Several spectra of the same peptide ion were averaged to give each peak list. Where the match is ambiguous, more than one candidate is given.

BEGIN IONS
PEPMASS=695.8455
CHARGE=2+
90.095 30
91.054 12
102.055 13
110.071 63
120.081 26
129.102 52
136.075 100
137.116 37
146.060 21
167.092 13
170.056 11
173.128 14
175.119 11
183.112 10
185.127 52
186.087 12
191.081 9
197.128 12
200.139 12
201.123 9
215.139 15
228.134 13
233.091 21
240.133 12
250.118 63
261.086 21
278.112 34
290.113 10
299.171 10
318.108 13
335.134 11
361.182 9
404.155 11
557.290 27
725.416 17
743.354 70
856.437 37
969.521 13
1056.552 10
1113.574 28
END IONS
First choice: NYGSLIGEATAER[Label:13C(6)15N(4)], 99%
Modified residues: a heavy SILAC label on R13 | Elemental formula: C52[13C]6H93N13[15N]4O22 | Calculated mass: 1389.6764 Da | Species: Escherichia coli | Order taken from the database: N1-Y2, G7-E8, A9-E12
Fragment annotation: 102.06 is E immonium, 136.08 is Y immonium, 173.13 is internal SL-CO, 183.11 is internal SL-H2O, 185.13 is y1, 201.12 is internal SL, 250.12 is a2, 261.09 is b2-NH3, 278.11 is b2, 318.11 is b3-NH3, 335.13 is b3, 404.16 is b4-H2O, 557.29 is y5, 743.35 is y7, 856.44 is y8, 969.52 is y9, 1056.55 is y10, 1113.57 is y11

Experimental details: This sample is of Escherichia coli origin. Fragmented using HCD.